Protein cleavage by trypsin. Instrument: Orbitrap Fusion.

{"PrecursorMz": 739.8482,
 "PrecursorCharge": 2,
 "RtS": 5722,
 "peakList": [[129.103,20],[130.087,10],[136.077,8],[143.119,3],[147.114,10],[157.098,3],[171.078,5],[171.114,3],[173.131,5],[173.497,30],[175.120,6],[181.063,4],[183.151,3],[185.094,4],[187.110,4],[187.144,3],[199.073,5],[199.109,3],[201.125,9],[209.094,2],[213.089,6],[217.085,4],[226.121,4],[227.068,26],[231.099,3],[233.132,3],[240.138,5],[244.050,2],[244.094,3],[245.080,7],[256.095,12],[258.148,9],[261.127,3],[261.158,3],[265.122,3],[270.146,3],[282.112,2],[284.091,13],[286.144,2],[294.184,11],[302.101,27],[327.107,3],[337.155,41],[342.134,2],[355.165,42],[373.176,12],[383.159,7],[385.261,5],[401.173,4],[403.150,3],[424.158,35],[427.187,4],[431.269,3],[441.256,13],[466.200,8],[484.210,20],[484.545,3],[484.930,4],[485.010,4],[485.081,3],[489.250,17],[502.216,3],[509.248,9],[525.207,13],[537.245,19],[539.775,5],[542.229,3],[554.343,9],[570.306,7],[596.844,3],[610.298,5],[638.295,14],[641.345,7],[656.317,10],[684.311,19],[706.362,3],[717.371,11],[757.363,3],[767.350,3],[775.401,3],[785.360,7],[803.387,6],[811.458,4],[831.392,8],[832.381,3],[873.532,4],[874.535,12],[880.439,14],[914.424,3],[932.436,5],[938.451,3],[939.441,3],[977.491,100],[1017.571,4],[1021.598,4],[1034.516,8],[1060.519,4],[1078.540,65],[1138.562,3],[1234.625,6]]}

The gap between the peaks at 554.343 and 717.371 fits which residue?
The match is methionine (M) with dioxidation: gap 163.028, residue mass 163.030.

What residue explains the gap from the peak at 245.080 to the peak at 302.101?
Taking the difference yields 57.021, in agreement with glycine (G), residue mass 57.021.

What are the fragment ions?
147.114 is y1 +K, 294.184 is y2 +F, 441.256 is y3 +F, 554.343 is y4 +I, 717.371 is y5 +M(diox), 880.439 is y6 +Y, 977.491 is y7 +P, 489.250 is y7²⁺, 1078.540 is y8 +T, 539.775 is y8²⁺, 1234.625 is y10 +GV, 245.080 is b2 +ED, 302.101 is b3 +G, 401.173 is b4 +V, 502.216 is b5 +T, 129.103 is y1-H2O, 130.087 is y1-NH3, 1060.519 is y8-H2O, 227.068 is b2-H2O, 284.091 is b3-H2O, 383.159 is b4-H2O, 484.210 is b5-H2O, 217.085 is a2, 373.176 is a4, 157.098 is int(GV), 171.114 is int(TP-CO), 173.131 is int(VT-CO), 199.109 is int(TP), 201.125 is int(VT), 233.132 is int(PY-CO), 240.138 is int(GVT-H2O), 258.148 is int(GVT), 261.127 is int(PY), 327.107 is int(YM(diox)), 424.158 is int(PYM(diox)), 525.207 is int(TPYM(diox)), 537.245 is int(PYM(diox)I), 684.311 is int(PYM(diox)IF), 136.077 is imm. Y

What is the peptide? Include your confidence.
EDGVTPYM(diox)IFFK [90%]

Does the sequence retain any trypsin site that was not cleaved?
Missed cleavages: none.

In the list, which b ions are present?
b2, b3, b4 and b5.

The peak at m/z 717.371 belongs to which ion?
m/z 717.371 is assigned as y5, that is, the last 5 residues (MIFFK), charge 1+.

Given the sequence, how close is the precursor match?
The computed m/z is 739.8472; the error is therefore +1.3 ppm.